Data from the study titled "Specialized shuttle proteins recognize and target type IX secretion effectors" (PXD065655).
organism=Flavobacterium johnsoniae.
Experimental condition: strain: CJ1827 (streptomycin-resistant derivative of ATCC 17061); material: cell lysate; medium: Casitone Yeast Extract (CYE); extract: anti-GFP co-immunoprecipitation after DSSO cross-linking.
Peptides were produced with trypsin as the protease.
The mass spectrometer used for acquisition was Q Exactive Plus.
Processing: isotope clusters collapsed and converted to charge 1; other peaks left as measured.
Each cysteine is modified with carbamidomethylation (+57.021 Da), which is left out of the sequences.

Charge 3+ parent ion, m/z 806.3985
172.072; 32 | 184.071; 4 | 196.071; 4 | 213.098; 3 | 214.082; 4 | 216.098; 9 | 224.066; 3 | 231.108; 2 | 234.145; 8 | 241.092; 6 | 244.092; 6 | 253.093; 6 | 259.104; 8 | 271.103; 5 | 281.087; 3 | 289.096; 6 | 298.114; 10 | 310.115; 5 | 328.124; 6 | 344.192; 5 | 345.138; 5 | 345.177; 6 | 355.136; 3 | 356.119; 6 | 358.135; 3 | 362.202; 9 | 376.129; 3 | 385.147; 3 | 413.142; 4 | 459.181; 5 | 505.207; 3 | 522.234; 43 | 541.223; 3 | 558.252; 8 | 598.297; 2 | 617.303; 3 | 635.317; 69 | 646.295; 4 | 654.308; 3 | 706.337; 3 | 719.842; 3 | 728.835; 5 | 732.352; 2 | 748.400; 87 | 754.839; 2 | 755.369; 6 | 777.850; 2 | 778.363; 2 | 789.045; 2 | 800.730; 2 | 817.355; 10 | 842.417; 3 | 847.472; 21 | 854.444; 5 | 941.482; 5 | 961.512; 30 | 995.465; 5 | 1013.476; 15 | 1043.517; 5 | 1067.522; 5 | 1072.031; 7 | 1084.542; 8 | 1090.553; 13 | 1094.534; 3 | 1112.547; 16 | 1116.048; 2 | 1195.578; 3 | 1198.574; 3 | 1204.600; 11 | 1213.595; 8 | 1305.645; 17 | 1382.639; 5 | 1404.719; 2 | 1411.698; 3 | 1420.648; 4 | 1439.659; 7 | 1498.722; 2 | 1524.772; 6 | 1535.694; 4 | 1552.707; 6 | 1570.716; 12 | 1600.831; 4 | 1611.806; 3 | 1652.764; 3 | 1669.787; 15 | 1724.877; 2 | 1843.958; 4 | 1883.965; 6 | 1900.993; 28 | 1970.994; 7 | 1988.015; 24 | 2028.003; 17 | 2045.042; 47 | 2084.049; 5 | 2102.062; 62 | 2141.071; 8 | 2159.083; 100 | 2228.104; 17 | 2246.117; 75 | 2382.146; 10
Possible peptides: no reliable match
Measured neutral mass: 2416.174 Da